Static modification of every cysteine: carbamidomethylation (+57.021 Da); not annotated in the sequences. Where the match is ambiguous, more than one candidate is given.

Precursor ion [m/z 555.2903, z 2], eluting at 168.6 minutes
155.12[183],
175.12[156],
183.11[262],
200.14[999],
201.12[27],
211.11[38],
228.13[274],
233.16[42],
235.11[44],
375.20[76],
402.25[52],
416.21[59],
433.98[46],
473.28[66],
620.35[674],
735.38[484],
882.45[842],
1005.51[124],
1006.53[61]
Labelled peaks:
175.12 → y1
402.25 → y3
473.28 → y4
620.35 → y5
735.38 → y6
882.45 → y7
228.13 → b2
375.20 → b3
211.11 → b2-NH3
200.14 → a2
Putative peptide: NLFDFANLR
ID confidence: 99%
Mods: none | Monoisotopic mass: 1108.5665 Da | Mass error: -0.4 ppm | Bonds covered: 6 of 8 | Source protein: tRNA-cytidine(32) 2-sulfurtransferase (ttcA, Q9I4E6) | Observed mass: 1108.566 Da

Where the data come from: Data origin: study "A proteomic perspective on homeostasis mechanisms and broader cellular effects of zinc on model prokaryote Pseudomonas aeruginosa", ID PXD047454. Taxonomy: Pseudomonas aeruginosa PAO1. Conditions of this sample: material: cells; medium: M9 minimal medium; time: 16 h (mid-log phase). The proteins underwent trypsin digestion. Analysis was carried out on Q Exactive.